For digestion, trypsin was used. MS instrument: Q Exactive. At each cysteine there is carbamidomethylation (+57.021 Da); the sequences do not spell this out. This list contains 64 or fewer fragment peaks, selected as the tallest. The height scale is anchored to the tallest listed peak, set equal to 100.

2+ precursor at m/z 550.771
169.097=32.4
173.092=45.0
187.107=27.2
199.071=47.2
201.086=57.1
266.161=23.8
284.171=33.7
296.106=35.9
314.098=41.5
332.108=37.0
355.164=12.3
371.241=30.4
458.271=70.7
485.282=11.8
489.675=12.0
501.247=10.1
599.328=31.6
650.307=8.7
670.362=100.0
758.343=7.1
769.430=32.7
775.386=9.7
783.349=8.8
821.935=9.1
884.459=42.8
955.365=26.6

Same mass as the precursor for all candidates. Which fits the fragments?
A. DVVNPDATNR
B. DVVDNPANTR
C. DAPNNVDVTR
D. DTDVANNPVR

Answer: D
A count of matched b and y ions gives 0 for A, 0 for B, 0 for C and 7 for D.

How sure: 99%
Identified fragments: y6+ 670.36, b2-H2O+ 199.07, y8+ 884.46, b3-H2O+ 314.10, b3+ 332.11, y7+ 769.43, y5+ 599.33, y3+ 371.24, y4+ 485.28